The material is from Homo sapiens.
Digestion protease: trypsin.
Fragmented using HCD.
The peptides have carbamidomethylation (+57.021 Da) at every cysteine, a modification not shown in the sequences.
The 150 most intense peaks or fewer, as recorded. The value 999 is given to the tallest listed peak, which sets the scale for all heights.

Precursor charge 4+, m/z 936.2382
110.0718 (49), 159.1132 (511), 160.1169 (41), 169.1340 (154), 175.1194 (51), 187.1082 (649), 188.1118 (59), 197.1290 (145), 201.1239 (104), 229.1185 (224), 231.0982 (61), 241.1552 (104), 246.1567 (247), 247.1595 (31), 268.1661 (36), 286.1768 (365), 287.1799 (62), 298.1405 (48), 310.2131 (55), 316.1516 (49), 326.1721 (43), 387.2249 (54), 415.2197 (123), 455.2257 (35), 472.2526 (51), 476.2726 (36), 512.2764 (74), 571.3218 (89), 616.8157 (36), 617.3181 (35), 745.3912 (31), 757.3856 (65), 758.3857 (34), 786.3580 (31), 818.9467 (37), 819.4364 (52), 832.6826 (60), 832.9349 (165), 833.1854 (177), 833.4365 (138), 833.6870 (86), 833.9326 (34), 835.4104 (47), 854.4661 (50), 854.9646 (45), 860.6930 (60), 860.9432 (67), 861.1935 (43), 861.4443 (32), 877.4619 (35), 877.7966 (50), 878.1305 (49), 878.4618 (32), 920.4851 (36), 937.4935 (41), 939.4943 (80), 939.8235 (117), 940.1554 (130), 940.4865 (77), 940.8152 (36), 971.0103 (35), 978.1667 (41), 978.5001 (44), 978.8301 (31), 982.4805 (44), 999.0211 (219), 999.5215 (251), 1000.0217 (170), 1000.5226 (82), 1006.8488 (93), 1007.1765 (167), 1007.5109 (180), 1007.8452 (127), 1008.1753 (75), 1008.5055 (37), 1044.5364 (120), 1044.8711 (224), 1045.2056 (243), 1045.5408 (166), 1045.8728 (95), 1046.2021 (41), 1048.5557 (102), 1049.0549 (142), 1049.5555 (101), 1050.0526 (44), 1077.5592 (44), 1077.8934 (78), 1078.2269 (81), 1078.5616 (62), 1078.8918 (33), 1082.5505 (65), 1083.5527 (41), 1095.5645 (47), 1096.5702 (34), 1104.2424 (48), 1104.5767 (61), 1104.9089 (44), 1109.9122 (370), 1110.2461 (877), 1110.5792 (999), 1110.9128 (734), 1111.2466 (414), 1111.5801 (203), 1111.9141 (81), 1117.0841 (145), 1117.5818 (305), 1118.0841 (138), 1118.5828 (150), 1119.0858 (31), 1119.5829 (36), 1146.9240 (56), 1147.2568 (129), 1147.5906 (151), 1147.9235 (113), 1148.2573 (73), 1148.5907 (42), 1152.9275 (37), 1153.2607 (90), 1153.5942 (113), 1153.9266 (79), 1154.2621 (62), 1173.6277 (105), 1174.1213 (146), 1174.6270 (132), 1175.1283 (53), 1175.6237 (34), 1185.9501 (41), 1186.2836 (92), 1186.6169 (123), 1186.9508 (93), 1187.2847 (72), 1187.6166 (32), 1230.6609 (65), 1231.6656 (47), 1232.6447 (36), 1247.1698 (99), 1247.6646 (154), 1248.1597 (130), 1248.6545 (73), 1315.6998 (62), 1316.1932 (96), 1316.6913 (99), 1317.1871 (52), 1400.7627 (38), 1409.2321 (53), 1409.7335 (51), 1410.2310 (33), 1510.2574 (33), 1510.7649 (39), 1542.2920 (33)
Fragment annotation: immonium H at 110.0718, a2 at 159.1132, a2 iso1 at 160.1169, internal PV-28 at 169.1340, y1 at 175.1194, b2 at 187.1082, b2 iso1 at 188.1118, internal PV at 197.1290, internal LS at 201.1239, internal VE at 229.1185, y2 at 246.1567, y2 iso1 at 247.1595, b3-18 at 268.1661, b3 at 286.1768, b3 iso1 at 287.1799, internal PEA at 298.1405, internal PVL at 310.2131, internal LSD at 316.1516, internal VEP at 326.1721, a4 at 387.2249, b4 at 415.2197, y4-17 at 455.2257, y4 at 472.2526, b5 at 512.2764, y5 at 571.3218, y7 at 757.3856, y7 iso1 at 758.3857, y14^2+ at 818.9467, y15^2+ at 854.4661, y15^2+ iso1 at 854.9646, y23^3+ at 877.4619, y23^3+ iso1 at 877.7966, y23^3+ iso2 at 878.1305, y23^3+ iso3 at 878.4618, y24^3+ at 939.4943, y24^3+ iso1 at 939.8235, y24^3+ iso2 at 940.1554, y24^3+ iso3 at 940.4865, y18^2+ at 999.0211, y18^2+ iso1 at 999.5215, y18^2+ iso2 at 1000.0217, y18^2+ iso3 at 1000.5226, y26^3+ at 1006.8488, y26^3+ iso1 at 1007.1765, y26^3+ iso2 at 1007.5109, y26^3+ iso3 at 1007.8452, y27^3+ at 1044.5364, y27^3+ iso1 at 1044.8711, y27^3+ iso2 at 1045.2056, y27^3+ iso3 at 1045.5408, y19^2+ at 1048.5557, y19^2+ iso1 at 1049.0549, y19^2+ iso2 at 1049.5555, y19^2+ iso3 at 1050.0526, y28^3+ at 1077.5592, y28^3+ iso1 at 1077.8934, y28^3+ iso2 at 1078.2269, y28^3+ iso3 at 1078.5616, y10 at 1082.5505, y10 iso1 at 1083.5527, y29^3+ at 1109.9122, y29^3+ iso1 at 1110.2461, y29^3+ iso2 at 1110.5792, y29^3+ iso3 at 1110.9128, y20^2+ at 1117.0841, y20^2+ iso1 at 1117.5818, y20^2+ iso2 at 1118.0841, y20^2+ iso3 at 1118.5828, y30^3+ at 1152.9275, y30^3+ iso1 at 1153.2607, y30^3+ iso2 at 1153.5942, y30^3+ iso3 at 1153.9266, y21^2+ at 1173.6277, y21^2+ iso1 at 1174.1213, y21^2+ iso2 at 1174.6270, y21^2+ iso3 at 1175.1283, y31^3+ at 1185.9501, y31^3+ iso1 at 1186.2836, y31^3+ iso2 at 1186.6169, y31^3+ iso3 at 1186.9508, y22^2+ at 1247.1698, y22^2+ iso1 at 1247.6646, y22^2+ iso2 at 1248.1597, y22^2+ iso3 at 1248.6545, y23^2+ at 1315.6998, y23^2+ iso1 at 1316.1932, y23^2+ iso2 at 1316.6913, y23^2+ iso3 at 1317.1871
First choice: SVVEPVLSDWHFLHVGTMAWVRIPVEGEVPEAR
P(correct): 99%
Mods: none | Calculated mass: 3740.9137 Da | Precursor mass error: +2.7 ppm | Explained intensity: 75% | Precursor neutral mass: 3740.924 Da | Order not shown by the fragments: S1-V2, S8-D9, G16-M18, W20-I23, P24-E26, G27-E28, P30-E31